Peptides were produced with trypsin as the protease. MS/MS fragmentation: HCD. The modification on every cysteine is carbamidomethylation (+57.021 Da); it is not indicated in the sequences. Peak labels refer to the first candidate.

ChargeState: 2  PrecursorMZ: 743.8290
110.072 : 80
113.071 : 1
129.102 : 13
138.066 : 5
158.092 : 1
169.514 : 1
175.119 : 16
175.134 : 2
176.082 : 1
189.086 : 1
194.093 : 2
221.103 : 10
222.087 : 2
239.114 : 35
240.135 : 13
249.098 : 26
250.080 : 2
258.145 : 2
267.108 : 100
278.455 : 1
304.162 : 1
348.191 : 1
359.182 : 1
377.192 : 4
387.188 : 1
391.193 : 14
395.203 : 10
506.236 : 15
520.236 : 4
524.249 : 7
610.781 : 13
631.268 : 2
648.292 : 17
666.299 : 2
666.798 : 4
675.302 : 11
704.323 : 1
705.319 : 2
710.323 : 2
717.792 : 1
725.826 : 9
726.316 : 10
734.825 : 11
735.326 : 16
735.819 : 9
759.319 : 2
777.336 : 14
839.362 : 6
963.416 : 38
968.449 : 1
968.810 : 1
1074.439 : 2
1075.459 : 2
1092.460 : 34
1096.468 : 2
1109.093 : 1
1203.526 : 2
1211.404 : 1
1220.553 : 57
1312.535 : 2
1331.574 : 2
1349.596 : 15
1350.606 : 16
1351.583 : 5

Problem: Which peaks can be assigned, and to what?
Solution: 175.119 is y1, 304.162 is y2, 391.193 is y3, 520.236 is y4, 648.292 is y5, 777.336 is y6, 963.416 is y7, 1092.460 is y8, 1220.553 is y9, 610.781 is y9++, 1349.596 is y10, 675.302 is y10++, 267.108 is b2, 395.203 is b3, 524.249 is b4, 710.323 is b5, 839.362 is b6, 1096.468 is b8, 1312.535 is b10, 158.092 is y1-NH3, 631.268 is y5-NH3, 759.319 is y6-H2O, 1074.439 is y8-H2O, 1203.526 is y9-NH3, 1331.574 is y10-H2O, 666.299 is y10-H2O++, 249.098 is b2-H2O, 377.192 is b3-H2O, 506.236 is b4-H2O, 239.114 is a2, 734.825 is p-H2O++, 240.135 is int EK-H2O, 258.145 is int EK, 387.188 is int EKE, 110.072 is immonium H, 735.326 is p-H2O++ isotope, 1350.606 is y10 isotope

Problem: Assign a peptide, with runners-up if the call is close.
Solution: HEKEWEQESER (very likely, 90%)

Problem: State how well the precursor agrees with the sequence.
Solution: The error is -3.4 ppm, given a calculated m/z of 743.8315.

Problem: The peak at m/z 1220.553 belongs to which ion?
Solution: For m/z 1220.553, the assignment is y9: the last 9 residues (KEWEQESER), charge 1+.

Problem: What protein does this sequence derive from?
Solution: PHD finger protein 3 (PHF3, Q92576), residues 1935 to 1945.

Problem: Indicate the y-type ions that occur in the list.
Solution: y1, y2, y3, y4, y5, y6, y7, y8, y9 and y10.